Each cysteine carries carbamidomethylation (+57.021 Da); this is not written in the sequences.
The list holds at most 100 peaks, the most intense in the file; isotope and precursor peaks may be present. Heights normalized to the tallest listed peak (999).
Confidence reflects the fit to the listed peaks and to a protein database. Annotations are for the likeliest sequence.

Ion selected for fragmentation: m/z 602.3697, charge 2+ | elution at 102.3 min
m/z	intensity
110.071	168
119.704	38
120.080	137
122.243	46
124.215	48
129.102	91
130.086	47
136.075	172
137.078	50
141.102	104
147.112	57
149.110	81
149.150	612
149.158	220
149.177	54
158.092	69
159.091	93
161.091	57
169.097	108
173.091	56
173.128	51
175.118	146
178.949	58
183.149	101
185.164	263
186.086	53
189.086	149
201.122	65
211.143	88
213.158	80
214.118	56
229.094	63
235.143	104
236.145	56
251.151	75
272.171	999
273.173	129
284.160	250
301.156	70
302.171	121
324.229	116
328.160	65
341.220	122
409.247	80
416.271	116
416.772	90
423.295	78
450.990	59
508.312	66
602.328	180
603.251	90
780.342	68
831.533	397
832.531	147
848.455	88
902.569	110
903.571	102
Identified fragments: 147.112 is y1 | 409.247 is y3 | 508.312 is y4 | 831.533 is y7 | 416.271 is y7 2+ | 902.569 is y8 | 189.086 is b2 | 302.171 is b3 | 129.102 is y1-H2O | 130.086 is y1-NH3 | 284.160 is b3-H2O | 161.091 is a2 | 324.229 is internal-PII | 423.295 is internal-PIIV | 136.075 is Imm-Y | 137.078 is Imm-Y isotope | 416.772 is y7 2+ isotope | 832.531 is y7 isotope | 903.571 is y8 isotope
Rank 1: TSLAPIIVYVK
Est. probability: 0.99
Calculated monoisotopic mass: 1202.7275 Da; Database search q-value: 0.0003; Taxon: Homo sapiens; Observed mass: 1202.725 Da

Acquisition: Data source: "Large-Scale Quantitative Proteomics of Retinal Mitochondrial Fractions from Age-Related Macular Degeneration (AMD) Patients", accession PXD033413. Sample species: Homo sapiens. Label-free quantitative proteomics of organelle (mitochondria)-enriched fractions of retinal pigment epithelium from human donor eyes, comparing donors without AMD (Minnesota Grading System stage 1) with donors with early AMD (stage 2). The aim is to find dysregulation of the RPE mitochondrial proteome during the transition from healthy aging to early AMD. Conditions of this sample: material: retinal pigment epithelium, organelle-enriched fraction; clinical group: early AMD (Minnesota Grading System stage 2). The sample was digested using trypsin. Instrument = Orbitrap Fusion Lumos.